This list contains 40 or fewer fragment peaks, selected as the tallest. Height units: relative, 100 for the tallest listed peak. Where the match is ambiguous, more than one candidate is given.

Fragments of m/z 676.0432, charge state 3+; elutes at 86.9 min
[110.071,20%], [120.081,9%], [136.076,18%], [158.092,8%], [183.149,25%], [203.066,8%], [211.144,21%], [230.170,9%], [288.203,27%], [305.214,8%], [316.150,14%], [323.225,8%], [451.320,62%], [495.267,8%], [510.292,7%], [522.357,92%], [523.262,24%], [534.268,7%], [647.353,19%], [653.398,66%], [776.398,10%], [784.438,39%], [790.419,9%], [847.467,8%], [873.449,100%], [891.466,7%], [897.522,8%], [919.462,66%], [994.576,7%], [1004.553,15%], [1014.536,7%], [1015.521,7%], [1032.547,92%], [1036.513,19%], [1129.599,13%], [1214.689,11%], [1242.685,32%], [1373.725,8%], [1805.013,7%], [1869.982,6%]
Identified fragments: 451.320 [y1 +K(tmtpro)]; 522.357 [y2 +A]; 653.398 [y3 +M]; 784.438 [y4 +M]; 897.522 [y5 +L]; 994.576 [y6 +P]; 523.262 [b5]; 790.419 [b8 +PGL]; 919.462 [b9 +E]; 1032.547 [b10 +L]; 1129.599 [b11 +P]; 1242.685 [b12 +L]; 1373.725 [b13 +M]; 1014.536 [b10-H2O]; 1015.521 [b10-NH3]; 158.092 [a2]; 495.267 [a5]; 891.466 [a9]; 1004.553 [a10]; 1214.689 [a12]; 183.149 [LP-CO internal]; 211.144 [LP internal]; 510.292 [PGLEL internal]; 110.071 [immonium H]; 305.214 [tag ion]
Candidate: NATVHPGLELPLMMAK(tmtpro)
Conf.: 0.99
Lower-ranked matches: none
Mods: a TMTpro tag on K16
Monoisotopic mass: 2025.1076 Da
Precursor error: +0.1 ppm
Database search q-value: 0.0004
Protein match: Phosphoribosyl pyrophosphate synthase-associated protein 1 (Prpsap1, Q63468)
Location: 221-236
Organism: Rattus norvegicus
Measured neutral mass: 2025.108 Da
Residues the ladder does not order: N1-H5, P6-L8

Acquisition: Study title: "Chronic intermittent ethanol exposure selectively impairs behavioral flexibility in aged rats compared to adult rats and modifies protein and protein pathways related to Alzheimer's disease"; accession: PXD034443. The sample was sourced from Rattus norvegicus. Experimental condition: material: hippocampus; time: young adult (8 weeks old at start); tmt mix: ethanol gavage and water gavage rats; fraction: 7. Proteolysis: trypsin. The mass spectrometer was Q Exactive HF.